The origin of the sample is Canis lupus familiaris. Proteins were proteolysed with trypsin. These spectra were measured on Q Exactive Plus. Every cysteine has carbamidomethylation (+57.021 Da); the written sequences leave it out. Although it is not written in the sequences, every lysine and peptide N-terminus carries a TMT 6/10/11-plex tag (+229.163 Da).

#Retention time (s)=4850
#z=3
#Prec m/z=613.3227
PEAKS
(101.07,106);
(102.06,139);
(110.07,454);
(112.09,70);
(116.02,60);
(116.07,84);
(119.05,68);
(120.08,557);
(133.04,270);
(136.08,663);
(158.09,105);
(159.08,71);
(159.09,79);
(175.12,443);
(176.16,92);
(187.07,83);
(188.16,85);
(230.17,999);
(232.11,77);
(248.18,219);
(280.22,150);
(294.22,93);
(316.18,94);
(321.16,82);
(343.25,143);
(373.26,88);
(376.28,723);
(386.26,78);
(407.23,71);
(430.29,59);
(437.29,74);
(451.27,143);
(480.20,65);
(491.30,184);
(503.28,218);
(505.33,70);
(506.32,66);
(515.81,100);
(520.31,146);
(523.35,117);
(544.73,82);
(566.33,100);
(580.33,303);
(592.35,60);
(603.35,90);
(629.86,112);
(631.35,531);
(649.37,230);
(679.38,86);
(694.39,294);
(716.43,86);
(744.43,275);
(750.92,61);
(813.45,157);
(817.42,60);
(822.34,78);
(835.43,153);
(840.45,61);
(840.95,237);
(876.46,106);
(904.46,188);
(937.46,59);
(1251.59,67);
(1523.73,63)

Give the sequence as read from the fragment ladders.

A precursor at m/z 613.3227 with charge 3+ means a neutral mass of 1836.946 Da.

y ladder, starting at 19.018 for water plus a proton, read from the C-terminus:
y1 376.28: +357.26 = K(+229.16)
y2 491.30: +115.02 = D
y3 592.35: +101.05 = T
y4 649.37: +57.02 = G
y? 835.43: +186.06 = possibly W, or A + D, or E + G (order not shown)
MH+ exceeds the last y ion by 1002.52, corresponding to residues not identified by this step

b ions read from the N-terminal end; the starting point is a proton (1.007):
b1 343.25: +342.24 = L/I with the terminal +229.16
b2 503.28: +160.03 = C(+57.02)
b3 631.35: +128.07 = Q
b4 744.43: +113.08 = L/I
b5 904.46: +160.03 = C(+57.02)

Between the cleavages of b 904.46 and y 835.43, by the precursor mass: 99.07 = V

From these steps alone: LCQLCV[186.06 Da]GTDK. Each L may be isoleucine.

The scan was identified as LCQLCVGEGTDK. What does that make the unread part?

GE weighs 186.064, for the gap of 186.06.
Its calculated mass is 1836.948 Da, and the precursor gives 1836.946.

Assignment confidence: high, 99%
Assignments:
ion	m/z
Q immonium	101.07
E immonium	102.06
C(cam) immonium	133.04
intact tag	230.17
b1	343.25
y1	376.28
y2	491.30
b2	503.28
y3	592.35
a3	603.35
b3	631.35
y4	649.37
a4	716.43
b4	744.43
y6-H2O	817.42
y6	835.43
a5	876.46
b5	904.46